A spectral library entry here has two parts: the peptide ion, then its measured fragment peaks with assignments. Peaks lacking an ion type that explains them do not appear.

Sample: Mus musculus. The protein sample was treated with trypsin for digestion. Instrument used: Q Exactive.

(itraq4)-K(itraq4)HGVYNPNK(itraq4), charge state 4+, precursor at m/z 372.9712
110.071 54 H immonium
136.076 53 Y immonium
145.108 68 tag ion
209.156 12 b1 2+
251.659 14 y3 2+
277.686 11 b2 2+
291.215 100 y1
306.197 50 b3 2+
355.731 33 b4 2+
388.231 24 y2-NH3
405.258 45 y2
502.310 12 y3
Reliability: very high

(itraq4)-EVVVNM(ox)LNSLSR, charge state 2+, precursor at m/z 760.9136
145.109 52 tag ion
158.092 11 y1-NH3
175.119 50 y1
245.124 8 y2-NH3
246.156 39 a1
262.151 9 y2
274.151 100 b1
345.225 16 a2
373.220 99 b2
375.234 5 y3
444.294 18 a3
462.269 5 y4
472.288 67 b3
559.282 5 y5-NH3
571.357 18 b4
576.310 10 y5
685.400 12 b5
689.396 11 y6
728.918 13 precursor-CH4SO 2+
772.432 17 y7-CH4SO
886.475 51 y8-CH4SO
950.478 6 y8
985.544 62 y9-CH4SO
1084.609 39 y10-CH4SO
1183.680 31 y11-CH4SO
1242.644 4 b10-NH3
Reliability: very high

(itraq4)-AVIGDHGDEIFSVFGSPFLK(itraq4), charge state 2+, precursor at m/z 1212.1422
110.071 12 H immonium
120.081 10 F immonium
145.108 17 tag ion
188.150 14 a1
216.146 48 b1
217.133 11 int PF-CO
245.128 18 int PF
253.093 5 int DH
287.220 21 a2
291.215 100 y1
310.114 18 int GDH
315.215 89 b2
332.160 7 int SPF
400.304 13 a3
404.299 74 y2
428.299 29 b3
439.157 11 int HGDE
485.321 13 b4
551.367 18 y3
576.295 15 b10 2+
600.348 75 b5
648.420 100 y4
684.340 18 b12-H2O 2+
693.349 5 b12 2+
709.411 12 a6
735.453 18 y5
737.406 13 b6
774.465 8 y6-H2O
792.473 25 y6
794.426 10 b7
891.445 5 b8-H2O
909.454 31 b8
939.542 27 y7
1010.504 10 b18 2+
1020.488 5 b9-H2O
1038.499 33 b9
1038.613 6 y8
1123.587 7 a10
1125.644 7 y9
1151.581 14 b10
1272.714 6 y10
1298.651 6 b11
1367.669 9 b12-H2O
Reliability: very high

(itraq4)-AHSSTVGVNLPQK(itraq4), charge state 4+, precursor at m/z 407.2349
110.071 24 H immonium
129.102 9 int VG-CO
145.108 37 tag ion
157.097 4 int VG
226.119 4 int PQ
258.667 10 y3 2+
291.215 100 y1
305.657 12 b5-H2O 2+
314.662 8 b5 2+
353.206 7 b2
383.701 7 b7-H2O 2+
392.707 12 b7 2+
401.263 12 y2-H2O
402.247 39 y2-NH3
419.273 15 y2
440.238 7 b3
509.259 7 b4-H2O
516.327 30 y3
610.307 19 b5-H2O
628.318 9 b5
709.375 5 b6-H2O
766.398 5 b7-H2O
784.408 19 b7
Reliability: very high

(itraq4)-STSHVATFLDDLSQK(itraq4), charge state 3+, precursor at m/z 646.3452
110.071 13 H immonium
120.081 24 F immonium
145.108 42 tag ion
279.143 40 b4 2+
291.215 100 y1
328.678 23 b5 2+
364.196 27 b6 2+
402.246 14 y2-NH3
405.715 50 b7-H2O 2+
414.721 12 b7 2+
420.221 13 b3
506.306 34 y3
529.286 17 a4
539.270 14 b4-H2O
557.280 46 b4
619.390 19 y4
656.350 10 b5
734.418 14 y5
962.524 11 y7
Reliability: very high